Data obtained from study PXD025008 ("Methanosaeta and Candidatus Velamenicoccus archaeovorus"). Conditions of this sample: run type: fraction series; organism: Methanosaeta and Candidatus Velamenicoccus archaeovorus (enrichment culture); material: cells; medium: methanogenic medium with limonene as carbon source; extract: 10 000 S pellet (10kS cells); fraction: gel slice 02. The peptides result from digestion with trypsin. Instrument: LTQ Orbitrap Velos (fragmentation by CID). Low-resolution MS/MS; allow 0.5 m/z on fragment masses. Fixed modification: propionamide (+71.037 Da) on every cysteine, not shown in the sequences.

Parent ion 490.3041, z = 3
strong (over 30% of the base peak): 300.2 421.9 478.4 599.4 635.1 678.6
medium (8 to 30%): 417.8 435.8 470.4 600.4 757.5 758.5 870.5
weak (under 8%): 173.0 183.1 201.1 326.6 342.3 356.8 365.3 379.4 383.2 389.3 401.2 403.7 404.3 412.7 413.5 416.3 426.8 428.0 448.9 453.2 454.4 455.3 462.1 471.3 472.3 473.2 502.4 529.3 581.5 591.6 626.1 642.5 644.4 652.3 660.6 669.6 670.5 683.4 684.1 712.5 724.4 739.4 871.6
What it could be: {"ISSIKDLLPLLEK": "99%"}
Molecular formula: C68H121N15O20
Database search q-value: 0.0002
Order not shown by the fragments: S3-I4, K5-D6, L11-K13
Identified fragments: b2 201.1; y5^2 300.2; y6^2 356.8; b7^2 379.4; b4-18 383.2; y3 389.3; b4 401.2; y7^2 413.5; y11-18^3 417.8; b8-18^2 426.8; b8^2 435.8; y4 502.4; y5 599.4; y5+i 600.4; y11^2 635.1; y12^2 678.6; y6 712.5; b7 757.5; b7+i 758.5; b8 870.5; b8+i 871.6